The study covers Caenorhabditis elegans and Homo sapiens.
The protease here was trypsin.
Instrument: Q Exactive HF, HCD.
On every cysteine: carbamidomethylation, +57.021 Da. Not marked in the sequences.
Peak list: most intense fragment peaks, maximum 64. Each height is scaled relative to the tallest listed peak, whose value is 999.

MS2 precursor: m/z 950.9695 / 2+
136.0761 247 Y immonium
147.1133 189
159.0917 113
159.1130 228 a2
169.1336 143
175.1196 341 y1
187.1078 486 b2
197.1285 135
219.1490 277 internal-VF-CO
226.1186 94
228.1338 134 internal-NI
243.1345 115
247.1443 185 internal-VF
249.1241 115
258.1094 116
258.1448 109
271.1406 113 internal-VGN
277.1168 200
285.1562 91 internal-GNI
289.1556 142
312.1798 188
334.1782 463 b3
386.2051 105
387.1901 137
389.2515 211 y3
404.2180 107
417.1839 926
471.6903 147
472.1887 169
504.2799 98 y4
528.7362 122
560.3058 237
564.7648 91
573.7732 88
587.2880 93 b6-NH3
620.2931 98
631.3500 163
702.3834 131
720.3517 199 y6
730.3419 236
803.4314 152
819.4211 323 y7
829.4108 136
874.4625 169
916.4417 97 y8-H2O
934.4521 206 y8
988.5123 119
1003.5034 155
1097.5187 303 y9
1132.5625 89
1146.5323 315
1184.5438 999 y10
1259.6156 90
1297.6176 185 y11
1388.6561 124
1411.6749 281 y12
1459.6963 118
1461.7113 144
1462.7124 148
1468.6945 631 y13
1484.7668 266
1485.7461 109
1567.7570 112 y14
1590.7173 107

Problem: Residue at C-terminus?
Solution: R (arginine).

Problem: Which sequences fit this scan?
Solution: SVFVGNISYDVSEDTIR
Assignment confidence: 99%

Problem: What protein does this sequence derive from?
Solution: RRM domain-containing protein (cpf-2, O45577, Caenorhabditis elegans), residues 19 to 35.

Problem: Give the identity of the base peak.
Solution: The peak at m/z 1184.5438 belongs to y10, i.e. the last 10 residues (SYDVSEDTIR), charge 1+.

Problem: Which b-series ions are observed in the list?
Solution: b2 and b3.

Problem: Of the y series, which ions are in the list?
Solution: y1, y3, y4, y6, y7, y8, y9, y10, y11, y12, y13 and y14.